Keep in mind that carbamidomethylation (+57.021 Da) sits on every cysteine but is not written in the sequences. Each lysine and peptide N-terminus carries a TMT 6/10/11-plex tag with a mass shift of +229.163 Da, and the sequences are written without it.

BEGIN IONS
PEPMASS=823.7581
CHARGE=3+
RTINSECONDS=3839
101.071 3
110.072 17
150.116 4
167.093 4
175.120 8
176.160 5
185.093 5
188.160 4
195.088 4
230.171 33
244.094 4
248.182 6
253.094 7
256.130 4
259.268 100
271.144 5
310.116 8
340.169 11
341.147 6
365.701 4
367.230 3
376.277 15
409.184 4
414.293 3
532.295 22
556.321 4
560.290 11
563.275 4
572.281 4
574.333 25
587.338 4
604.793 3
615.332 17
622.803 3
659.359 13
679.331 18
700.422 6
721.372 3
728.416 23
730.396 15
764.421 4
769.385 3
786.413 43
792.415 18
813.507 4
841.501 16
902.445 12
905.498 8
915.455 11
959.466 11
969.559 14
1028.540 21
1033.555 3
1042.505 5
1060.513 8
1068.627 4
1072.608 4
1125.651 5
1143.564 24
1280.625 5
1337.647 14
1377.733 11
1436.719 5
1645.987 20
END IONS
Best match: SSQM(ox)LIQVGHDIEPDQLASR - 0.99
Formula: C101[13C]4H174N29[15N]O36S | Monoisotopic mass: 2468.2532 Da | Precursor mass error: -0.3 ppm | Matched intensity: 56% | Bonds covered: 13 of 19 | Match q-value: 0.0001 | Protein match: Transcription-repair-coupling factor (mfd, P37474) | Protein positions: 137-156 | Organism: Bacillus subtilis | Precursor neutral mass: 2468.252 Da | Order not fixed by the main ion series: S1-Q3, P14-D15, Q16-S19
Peak identities: y7 786.41 | cleaved tag 230.17 | y5 574.33 | y10 1143.56 | b5-CH4SO 728.42 | b3 532.30 | y9 1028.54 | b5 792.42 | b4 679.33 | b4-CH4SO 615.33 | imm. H 110.07 | b6-CH4SO 841.50 | y12 1337.65 | b7-CH4SO 969.56 | y8 915.46 | b11-CH4SO 1377.73 | b6 905.50 | internal GHD 310.12 | y1 175.12 | internal PDQ 341.15 | b9-CH4SO 1125.65 | y11 1280.63 | y13 1436.72 | b8-CH4SO 1068.63 | y5-H2O 556.32 | internal VGHD 409.18 | a5 764.42 | imm. Q 101.07 | b7 1033.56 | y7-NH3 769.39 | b11^2+ 721.37

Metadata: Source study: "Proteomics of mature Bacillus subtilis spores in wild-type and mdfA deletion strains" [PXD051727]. The sample was taken from Bacillus subtilis PY79. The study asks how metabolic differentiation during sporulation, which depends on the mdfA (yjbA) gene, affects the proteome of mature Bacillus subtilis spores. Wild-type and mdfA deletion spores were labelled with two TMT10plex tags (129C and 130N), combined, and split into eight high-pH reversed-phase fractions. Sample conditions: strain: PY79; material: mature spores; extract: high pH reversed-phase peptide fraction; fraction: 3. Enzymatic digestion was performed using trypsin. Mass spectrometer used: Orbitrap Fusion.